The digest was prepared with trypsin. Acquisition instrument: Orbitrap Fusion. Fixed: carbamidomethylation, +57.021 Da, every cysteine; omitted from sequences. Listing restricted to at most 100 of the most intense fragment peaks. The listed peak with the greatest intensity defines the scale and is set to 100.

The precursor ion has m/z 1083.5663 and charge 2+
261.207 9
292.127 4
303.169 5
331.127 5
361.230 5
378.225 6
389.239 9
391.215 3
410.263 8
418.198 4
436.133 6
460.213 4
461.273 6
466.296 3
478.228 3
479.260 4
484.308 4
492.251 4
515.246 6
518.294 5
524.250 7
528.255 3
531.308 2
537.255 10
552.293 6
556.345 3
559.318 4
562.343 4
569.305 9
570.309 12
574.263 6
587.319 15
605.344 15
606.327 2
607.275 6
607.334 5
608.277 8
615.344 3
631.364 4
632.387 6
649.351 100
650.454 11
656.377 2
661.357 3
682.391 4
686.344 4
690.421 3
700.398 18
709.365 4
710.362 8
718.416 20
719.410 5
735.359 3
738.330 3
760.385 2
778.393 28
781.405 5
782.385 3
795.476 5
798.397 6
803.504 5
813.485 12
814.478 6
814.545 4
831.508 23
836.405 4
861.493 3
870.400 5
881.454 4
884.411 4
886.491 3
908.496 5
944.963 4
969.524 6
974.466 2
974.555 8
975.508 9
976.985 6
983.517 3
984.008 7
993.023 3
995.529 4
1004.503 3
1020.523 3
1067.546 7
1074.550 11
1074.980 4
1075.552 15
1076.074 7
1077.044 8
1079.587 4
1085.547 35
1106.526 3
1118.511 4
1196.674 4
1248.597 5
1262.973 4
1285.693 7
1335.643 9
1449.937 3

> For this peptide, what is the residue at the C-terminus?
Lysine, K.

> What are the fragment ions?
389.239	y3 +EIK
552.293	y4 +Y
649.351	y5 +P
778.393	y6 +E
1020.523	y8 +EL
1248.597	y10 +NN
1335.643	y11 +S
781.405	y13++ +LL
881.454	y15++ +SI
983.517	y17++ +FG
492.251	b5
718.416	b7 +IL
831.508	b8 +L
760.385	y6-H2O
587.319	b6-H2O
700.398	b7-H2O
813.485	b8-H2O
690.421	a7
803.504	a8
1074.550	prec-H2O++
292.127	internal FGS

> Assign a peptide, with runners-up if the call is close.
SIFGSILLSNNELEPYEIK
Reliability: 0.99

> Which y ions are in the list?
y3, y4, y5, y6, y8, y10, y11, y13, y15 and y17.